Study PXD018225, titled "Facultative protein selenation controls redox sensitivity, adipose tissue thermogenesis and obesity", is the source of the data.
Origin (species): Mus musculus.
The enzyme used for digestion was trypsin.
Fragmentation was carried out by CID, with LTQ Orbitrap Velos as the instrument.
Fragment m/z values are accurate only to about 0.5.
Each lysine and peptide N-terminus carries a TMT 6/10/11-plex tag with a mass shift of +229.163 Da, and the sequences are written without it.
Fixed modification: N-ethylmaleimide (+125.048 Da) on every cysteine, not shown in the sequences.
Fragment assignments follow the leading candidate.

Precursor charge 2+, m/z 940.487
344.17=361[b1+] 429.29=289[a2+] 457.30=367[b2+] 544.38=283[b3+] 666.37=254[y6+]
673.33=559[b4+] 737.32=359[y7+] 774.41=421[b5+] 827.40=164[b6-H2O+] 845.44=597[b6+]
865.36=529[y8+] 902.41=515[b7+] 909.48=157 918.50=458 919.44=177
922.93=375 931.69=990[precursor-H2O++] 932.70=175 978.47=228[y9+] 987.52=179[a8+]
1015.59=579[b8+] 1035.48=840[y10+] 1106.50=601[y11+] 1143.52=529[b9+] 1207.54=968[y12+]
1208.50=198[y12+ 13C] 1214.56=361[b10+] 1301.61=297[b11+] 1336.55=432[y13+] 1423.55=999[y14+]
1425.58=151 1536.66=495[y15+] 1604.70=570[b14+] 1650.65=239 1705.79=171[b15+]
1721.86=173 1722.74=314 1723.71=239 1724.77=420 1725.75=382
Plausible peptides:
1) NLSETAGLQASSSETR (99%)
PTMs: only the fixed ones
Calculated mass: 1878.9486 Da
Matched intensity: 80%
Source protein: ATP synthase subunit C lysine N-methyltransferase (Atpsckmt, Q9D1Z3)
Location: 225-240
Residues whose order the peaks leave open: S12-E14